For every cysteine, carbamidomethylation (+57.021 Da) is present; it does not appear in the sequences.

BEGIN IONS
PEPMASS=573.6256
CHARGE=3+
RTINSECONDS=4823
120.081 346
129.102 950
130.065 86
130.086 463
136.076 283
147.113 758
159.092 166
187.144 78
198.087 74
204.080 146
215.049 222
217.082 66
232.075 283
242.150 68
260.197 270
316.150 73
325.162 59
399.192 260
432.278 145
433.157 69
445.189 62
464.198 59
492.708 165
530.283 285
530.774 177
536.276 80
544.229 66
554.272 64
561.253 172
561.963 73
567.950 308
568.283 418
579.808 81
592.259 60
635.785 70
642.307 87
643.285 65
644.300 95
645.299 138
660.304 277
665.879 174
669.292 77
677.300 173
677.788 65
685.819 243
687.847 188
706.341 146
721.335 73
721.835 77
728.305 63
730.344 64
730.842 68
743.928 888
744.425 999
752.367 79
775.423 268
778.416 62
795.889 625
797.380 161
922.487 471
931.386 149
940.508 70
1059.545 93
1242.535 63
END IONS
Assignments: 147.113 y1; 260.197 y2; 432.278 y4; 775.423 y7; 922.487 y8; 1059.545 y9; 530.283 y9 2+; 579.808 y10 2+; 687.847 y12 2+; 752.367 y13 2+; 795.889 y14 2+; 561.253 b5; 797.380 b7; 399.192 b7 2+; 644.300 b11 2+; 730.344 b13 2+; 129.102 y1-H2O; 130.086 y1-NH3; 544.229 b5-NH3; 642.307 b6-H2O; 643.285 b6-NH3; 635.785 b11-NH3 2+; 685.819 b12-H2O 2+; 721.335 b13-H2O 2+; 721.835 b13-NH3 2+; 567.950 parent-NH3 3+; 217.082 internal SE; 316.150 internal SEV; 433.157 internal SESE; 120.081 F immonium; 568.283 parent-NH3 3+ 13C; 730.842 b13 2+ 13C
Call: KSESEVHFDVETAIK, firm, 99%
PTMs: none | Monoisotopic mass: 1717.8523 Da | Mass error: +1.6 ppm | From protein: Vacuolar protein sorting-associated protein 11 homolog (VPS11, Q9H270) | Protein's organism: Homo sapiens | Measured neutral mass: 1717.855 Da

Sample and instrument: Source organism: Homo sapiens. Sample conditions: material: peripheral blood mononuclear cell nuclear extract; treatment: none (nuclear proteome); extract: nuclear extract, FASP digest; method: label-free, SAX fractionation; fraction: SAX pH 5. The digest was prepared with trypsin. Fragmentation: HCD.